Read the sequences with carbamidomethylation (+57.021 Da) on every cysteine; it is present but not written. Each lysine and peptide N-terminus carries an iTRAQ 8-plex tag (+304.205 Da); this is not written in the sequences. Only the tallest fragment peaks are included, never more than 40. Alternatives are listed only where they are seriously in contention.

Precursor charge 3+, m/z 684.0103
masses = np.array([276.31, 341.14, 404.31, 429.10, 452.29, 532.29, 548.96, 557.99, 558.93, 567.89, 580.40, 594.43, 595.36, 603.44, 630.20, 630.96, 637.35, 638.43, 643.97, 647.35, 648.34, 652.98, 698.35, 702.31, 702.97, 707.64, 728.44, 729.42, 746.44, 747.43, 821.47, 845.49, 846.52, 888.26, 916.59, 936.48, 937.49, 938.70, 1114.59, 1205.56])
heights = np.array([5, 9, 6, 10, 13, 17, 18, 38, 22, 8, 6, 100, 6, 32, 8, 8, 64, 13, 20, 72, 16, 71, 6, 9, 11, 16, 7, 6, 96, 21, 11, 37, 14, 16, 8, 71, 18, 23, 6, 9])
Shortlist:
* M[Oxidation]GQPSDPTAVVDQQTR (99%)
Molecular formula: C77[13C]7H140N25[15N]O31S
Theoretical neutral mass: 2049.0104 Da
Mass error: -0.6 ppm
Intensity explained: 92%
Bonds covered: 12 of 15
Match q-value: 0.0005
Measured neutral mass: 2049.009 Da
Fragment ions: 594.43 is b9-H2O^2; 746.44 is y6; 647.35 is y5; 652.98 is b10^2; 936.48 is b6; 637.35 is b3; 557.99 is y10^2; 845.49 is y7; 603.44 is b9^2; 938.70 is b15^2; 747.43 is y6 isotope; 643.97 is b10-H2O^2; 548.96 is y10-H2O^2; 937.49 is b6 isotope; 532.29 is y4; 707.64 is y13^2; 648.34 is y5 isotope; 888.26 is b14^2; 846.52 is y7 isotope; 452.29 is b1; 638.43 is b3 isotope; 821.47 is b5; 702.31 is b11^2; 1205.56 is b9; 916.59 is y8; 567.89 is b8^2; 630.20 is y5-NH3; 728.44 is y6-H2O; 404.31 is y3; 698.35 is y13-H2O^2; 1114.59 is y10; 276.31 is y2

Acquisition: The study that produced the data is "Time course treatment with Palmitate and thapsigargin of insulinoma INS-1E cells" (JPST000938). In terms of species, the sample is from Rattus rattus. Recorded for this sample: material: INS-1E insulinoma cells; strain: INS-1E. Enzymatic digestion was performed using trypsin. Mass spectrometer LTQ Orbitrap Velos, fragmentation CID. Fragment masses are of low resolution, good to about 0.5 m/z.